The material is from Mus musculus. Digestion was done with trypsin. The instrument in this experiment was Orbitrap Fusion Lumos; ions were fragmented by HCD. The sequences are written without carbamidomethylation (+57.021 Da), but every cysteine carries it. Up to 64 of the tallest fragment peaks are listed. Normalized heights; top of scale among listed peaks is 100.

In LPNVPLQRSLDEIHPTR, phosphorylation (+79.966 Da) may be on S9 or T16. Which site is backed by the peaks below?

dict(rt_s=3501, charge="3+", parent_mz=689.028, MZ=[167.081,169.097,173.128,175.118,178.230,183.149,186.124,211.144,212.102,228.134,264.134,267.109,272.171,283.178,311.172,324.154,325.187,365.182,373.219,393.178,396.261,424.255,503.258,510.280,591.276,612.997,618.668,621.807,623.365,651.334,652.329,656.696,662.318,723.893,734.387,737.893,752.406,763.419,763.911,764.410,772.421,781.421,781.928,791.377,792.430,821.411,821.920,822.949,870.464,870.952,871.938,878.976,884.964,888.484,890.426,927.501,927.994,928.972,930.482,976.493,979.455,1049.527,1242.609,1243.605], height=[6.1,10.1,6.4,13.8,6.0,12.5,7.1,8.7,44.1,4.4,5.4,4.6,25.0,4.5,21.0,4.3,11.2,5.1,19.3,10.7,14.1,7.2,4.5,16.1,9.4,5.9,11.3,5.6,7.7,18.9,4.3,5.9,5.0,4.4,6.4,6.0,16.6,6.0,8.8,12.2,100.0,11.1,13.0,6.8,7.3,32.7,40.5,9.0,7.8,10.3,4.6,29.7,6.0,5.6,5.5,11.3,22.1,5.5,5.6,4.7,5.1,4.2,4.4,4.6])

Localization to S9 is in line with y(3) at 373.219, y(4) at 510.280 and y(6) at 752.406; localization to T16 is not. The modified residue is S9: LPNVPLQRS[+79.9663]LDEIHPTR.

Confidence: high
Fragment annotation: y(1) at 175.118 | a(2) at 183.149 | b(2) at 211.144 | int. PN at 212.102 | int. PNV at 311.172 | b(3) at 325.187 | y(3) at 373.219 | a(4) at 396.261 | b(4) at 424.255 | y(4) at 510.280 | y(5) at 623.365 | y(16)+++ at 651.334 | y(12)-H3PO4++ at 723.893 | y(6)-H2O at 734.387 | y(6) at 752.406 | y(13)-H3PO4++ at 772.421 | y(13)++ at 821.411 | y(13)++ iso1 at 821.920 | y(14)++ at 870.952 | y(15)-H3PO4++ at 878.976 | y(16)-H3PO4++ at 927.501 | y(16)++ at 976.493 | y(9)-H3PO4 at 1049.527